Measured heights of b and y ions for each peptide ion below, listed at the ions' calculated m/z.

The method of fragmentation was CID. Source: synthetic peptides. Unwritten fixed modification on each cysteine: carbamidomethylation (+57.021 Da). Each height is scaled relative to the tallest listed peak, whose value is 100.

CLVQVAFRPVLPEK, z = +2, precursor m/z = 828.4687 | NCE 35
> 274.122 5 <b2>,
> 276.155 2 <y2>,
> 373.190 52 <b3>,
> 373.208 52 <y3>,
> 486.292 9 <y4>,
> 493.295 1 <y8++>,
> 501.249 6 <b4>,
> 528.814 1 <y9++>,
> 536.292 2 <b9++>,
> 578.348 1 <y10++>,
> 585.361 1 <y5>,
> 600.317 6 <b5>,
> 642.368 6 <b11++>,
> 642.377 6 <y11++>,
> 671.354 6 <b6>,
> 682.413 21 <y6>,
> 691.911 17 <y12++>,
> 748.453 5 <y13++>,
> 755.416 5 <b13++>,
> 838.515 11 <y7>,
> 974.524 23 <b8>,
> 985.583 22 <y8>,
> 1056.620 49 <y9>,
> 1071.577 2 <b9>,
> 1155.688 21 <y10>,
> 1170.645 14 <b10>,
> 1283.729 100 <b11>,
> 1283.747 100 <y11>,
> 1380.782 1 <b12>,
> 1382.815 5 <y12>,
> 1495.900 1 <y13>,
> 1509.825 6 <b13>

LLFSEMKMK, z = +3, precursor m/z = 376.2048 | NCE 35
> 147.113 1 <y1>,
> 227.175 9 <b2>,
> 269.148 2 <y4++>,
> 278.153 1 <y2>,
> 333.669 1 <y5++>,
> 406.248 1 <y3>,
> 425.231 1 <b7++>,
> 450.720 100 <y7++>,
> 461.276 1 <b4>,
> 490.751 1 <b8++>,
> 507.262 16 <y8++>,
> 537.289 1 <y4>,
> 590.318 1 <b5>,
> 666.331 1 <y5>,
> 721.359 1 <b6>,
> 753.363 1 <y6>,
> 849.454 1 <b7>

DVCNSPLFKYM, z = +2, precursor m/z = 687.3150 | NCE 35
> 215.103 3 <b2>,
> 313.122 57 <y2>,
> 351.188 1 <y5++>,
> 375.133 8 <b3>,
> 399.715 1 <y6++>,
> 441.217 99 <y3>,
> 443.231 2 <y7++>,
> 489.176 6 <b4>,
> 500.252 1 <y8++>,
> 531.258 23 <b9++>,
> 576.208 41 <b5>,
> 580.267 87 <y9++>,
> 588.285 45 <y4>,
> 612.790 69 <b10++>,
> 629.802 3 <y10++>,
> 673.261 3 <b6>,
> 701.369 3 <y5>,
> 786.345 30 <b7>,
> 798.422 49 <y6>,
> 885.454 22 <y7>,
> 933.413 98 <b8>,
> 999.497 18 <y8>,
> 1061.508 100 <b9>,
> 1159.527 15 <y9>,
> 1224.572 37 <b10>

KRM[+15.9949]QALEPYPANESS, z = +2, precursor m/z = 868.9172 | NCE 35
> 285.203 2 <b2>,
> 322.124 1 <y3>,
> 432.239 1 <b3>,
> 436.167 2 <y4>,
> 437.234 1 <b7++>,
> 485.761 1 <b8++>,
> 507.205 1 <y5>,
> 560.297 2 <b4>,
> 567.292 3 <b9++>,
> 604.257 100 <y6>,
> 615.819 1 <b10++>,
> 631.334 6 <b5>,
> 651.337 7 <b11++>,
> 708.359 14 <b12++>,
> 744.419 26 <b6>,
> 767.321 7 <y7>,
> 772.880 44 <b13++>,
> 804.870 5 <y14++>,
> 816.396 27 <b14++>,
> 864.373 1 <y8>,
> 873.461 7 <b7>,
> 970.514 3 <b8>,
> 993.416 14 <y9>,
> 1106.500 5 <y10>,
> 1133.577 70 <b9>,
> 1177.537 2 <y11>,
> 1230.630 1 <b10>,
> 1301.667 5 <b11>,
> 1305.596 1 <y12>,
> 1415.710 1 <b12>,
> 1452.631 1 <y13>,
> 1544.753 1 <b13>,
> 1608.732 1 <y14>

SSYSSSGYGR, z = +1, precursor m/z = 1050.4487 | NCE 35
> 338.135 11 <b3>,
> 395.204 30 <y3>,
> 425.167 17 <b4>,
> 452.225 58 <y4>,
> 512.199 7 <b5>,
> 539.257 86 <y5>,
> 599.231 11 <b6>,
> 626.289 64 <y6>,
> 656.252 16 <b7>,
> 713.321 68 <y7>,
> 819.316 25 <b8>,
> 876.337 100 <b9>,
> 876.385 100 <y8>,
> 963.417 32 <y9>

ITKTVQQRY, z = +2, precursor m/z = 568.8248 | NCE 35
> 182.081 1 <y1>,
> 215.139 4 <b2>,
> 336.208 1 <b6++>,
> 338.182 7 <y2>,
> 343.234 8 <b3>,
> 347.188 1 <y5++>,
> 397.711 1 <y6++>,
> 400.237 1 <b7++>,
> 444.282 13 <b4>,
> 461.759 100 <y7++>,
> 466.241 14 <y3>,
> 478.288 18 <b8++>,
> 512.283 63 <y8++>,
> 543.350 8 <b5>,
> 594.299 35 <y4>,
> 671.409 4 <b6>,
> 693.368 41 <y5>,
> 794.416 82 <y6>,
> 799.467 2 <b7>,
> 922.510 18 <y7>,
> 955.568 1 <b8>,
> 1023.558 2 <y8>

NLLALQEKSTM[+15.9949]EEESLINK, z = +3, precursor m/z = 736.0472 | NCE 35
> 228.134 3 <b2>,
> 244.166 1 <y4++>,
> 261.156 3 <y2>,
> 341.218 10 <b3>,
> 352.203 1 <y6++>,
> 374.240 2 <y3>,
> 412.255 6 <b4>,
> 416.724 1 <y7++>,
> 455.771 1 <b8++>,
> 481.245 1 <y8++>,
> 487.324 2 <y4>,
> 499.287 1 <b9++>,
> 525.340 4 <b5>,
> 549.811 1 <b10++>,
> 554.763 2 <y9++>,
> 574.356 5 <y5>,
> 605.287 4 <y10++>,
> 623.329 2 <b11++>,
> 648.803 2 <y11++>,
> 653.398 4 <b6>,
> 687.850 4 <b12++>,
> 703.398 9 <y6>,
> 712.851 9 <y12++>,
> 752.372 4 <b13++>,
> 777.372 10 <y13++>,
> 782.441 3 <b7>,
> 816.893 7 <b14++>,
> 832.441 10 <y7>,
> 841.401 21 <y14++>,
> 860.409 5 <b15++>,
> 897.943 41 <y15++>,
> 910.536 1 <b8>,
> 916.951 5 <b16++>,
> 933.462 80 <y16++>,
> 961.484 6 <y8>,
> 973.493 15 <b17++>,
> 990.004 100 <y17++>,
> 997.568 2 <b9>,
> 1098.615 2 <b10>,
> 1108.519 2 <y9>,
> 1209.567 1 <y10>,
> 1245.651 1 <b11>,
> 1296.599 1 <y11>,
> 1374.693 1 <b12>,
> 1503.736 1 <b13>,
> 1632.779 1 <b14>,
> 1719.811 1 <b15>